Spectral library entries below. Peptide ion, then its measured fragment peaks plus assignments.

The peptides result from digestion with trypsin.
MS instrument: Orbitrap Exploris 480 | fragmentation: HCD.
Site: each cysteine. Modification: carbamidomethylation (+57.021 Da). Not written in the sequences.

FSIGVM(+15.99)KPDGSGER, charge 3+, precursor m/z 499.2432
101.071	5	?
104.053	8	imm(M)
110.071	9	?
120.081	100	imm(F)
129.102	14	?
136.076	5	?
156.077	5	?
162.091	6	?
166.086	9	?
173.128	17	?
175.119	11	y1+
183.112	5	?
186.087	10	?
187.144	69	?
201.123	6	?
207.112	27	a2+
212.139	5	?
214.118	7	?
215.139	36	?
233.164	11	?
235.107	18	b2+
247.110	6	?
272.171	7	?
276.136	9	?
285.156	7	?
304.131	5	GVM(+15.99) internal
314.207	4	?
342.659	4	?
353.218	4	?
360.196	5	?
386.219	6	?
392.193	14	?
409.218	4	?
496.725	6	y9++
505.234	6	y5+
531.285	5	?
537.277	30	?
542.773	12	y11-CH4SO++
562.268	5	?
574.770	24	y11++
599.317	7	y12-CH4SO++
600.346	14	?
619.785	14	?
620.314	11	?
631.315	9	y12++
632.333	12	?
642.831	4	y13-CH4SO++
674.256	8	?
674.828	7	y13++
676.334	7	?
684.311	30	?
698.382	7	?
713.436	5	?
717.314	34	y7+
719.385	22	?
763.377	11	?
771.432	4	?
783.380	41	?
784.365	14	?
787.382	6	?
797.429	4	?
845.410	7	y8+
850.407	9	?
858.418	7	?
ID confidence: 99%